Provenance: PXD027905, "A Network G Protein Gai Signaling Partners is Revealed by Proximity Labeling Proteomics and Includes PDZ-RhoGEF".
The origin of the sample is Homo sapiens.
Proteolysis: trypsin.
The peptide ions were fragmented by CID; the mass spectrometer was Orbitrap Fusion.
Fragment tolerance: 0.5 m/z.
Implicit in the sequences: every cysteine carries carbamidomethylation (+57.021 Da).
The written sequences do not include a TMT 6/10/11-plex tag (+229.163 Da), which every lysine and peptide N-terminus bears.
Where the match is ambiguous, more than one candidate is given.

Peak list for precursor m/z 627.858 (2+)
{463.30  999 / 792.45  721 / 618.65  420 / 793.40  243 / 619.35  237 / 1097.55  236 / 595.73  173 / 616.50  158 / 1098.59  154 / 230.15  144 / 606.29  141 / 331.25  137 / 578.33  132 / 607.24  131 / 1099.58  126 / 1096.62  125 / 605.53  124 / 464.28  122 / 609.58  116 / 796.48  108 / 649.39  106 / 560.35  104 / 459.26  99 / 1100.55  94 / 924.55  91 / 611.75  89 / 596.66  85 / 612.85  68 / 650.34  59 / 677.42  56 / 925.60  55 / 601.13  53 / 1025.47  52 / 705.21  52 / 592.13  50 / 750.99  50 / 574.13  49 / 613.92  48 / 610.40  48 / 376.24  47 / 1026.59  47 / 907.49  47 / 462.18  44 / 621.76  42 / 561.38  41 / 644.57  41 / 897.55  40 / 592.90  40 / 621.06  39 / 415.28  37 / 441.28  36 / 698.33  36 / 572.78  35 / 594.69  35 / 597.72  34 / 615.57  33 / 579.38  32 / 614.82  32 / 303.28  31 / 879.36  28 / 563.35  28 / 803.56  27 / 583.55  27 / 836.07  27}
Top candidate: TQFADSK
Reliability: 0.99
Modified residues: only the fixed ones | Molecular formula: C50[13C]8H93N11[15N]2O17 | Bonds covered: 6 of 6 | Source protein: Dystonin (DST, Q03001) | Species: Homo sapiens
Ions assigned:
{463.30  999 <y(2)> / 792.45  721 <b(5)> / 618.65  420 <parent-H2O^2> / 793.40  243 <b(5) M+1> / 619.35  237 <n/a> / 1097.55  236 <n/a> / 595.73  173 <n/a> / 616.50  158 <n/a> / 1098.59  154 <n/a> / 230.15  144 <n/a> / 606.29  141 <b(3)> / 331.25  137 <b(1)> / 578.33  132 <y(3) or a(3)> / 607.24  131 <n/a> / 1099.58  126 <n/a> / 1096.62  125 <n/a> / 605.53  124 <n/a> / 464.28  122 <y(2) M+1> / 609.58  116 <n/a> / 796.48  108 <y(5)> / 649.39  106 <y(4)> / 560.35  104 <y(3)-H2O> / 459.26  99 <b(2)> / 1100.55  94 <n/a> / 924.55  91 <y(6)> / 611.75  89 <n/a> / 596.66  85 <n/a> / 612.85  68 <n/a> / 650.34  59 <y(4) M+1> / 677.42  56 <b(4)> / 925.60  55 <y(6) M+1> / 601.13  53 <n/a> / 1025.47  52 <n/a> / 705.21  52 <n/a> / 592.13  50 <n/a> / 750.99  50 <n/a> / 574.13  49 <n/a> / 613.92  48 <n/a> / 610.40  48 <n/a> / 376.24  47 <y(1)> / 1026.59  47 <n/a> / 907.49  47 <y(6)-NH3> / 462.18  44 <n/a> / 621.76  42 <n/a> / 561.38  41 <n/a> / 644.57  41 <n/a> / 897.55  40 <n/a> / 592.90  40 <n/a> / 621.06  39 <n/a> / 415.28  37 <n/a> / 441.28  36 <b(2)-H2O> / 698.33  36 <n/a> / 572.78  35 <n/a> / 594.69  35 <n/a> / 597.72  34 <n/a> / 615.57  33 <n/a> / 579.38  32 <n/a> / 614.82  32 <n/a> / 303.28  31 <a(1)> / 879.36  28 <b(6)> / 563.35  28 <n/a> / 803.56  27 <n/a> / 583.55  27 <n/a> / 836.07  27 <n/a>}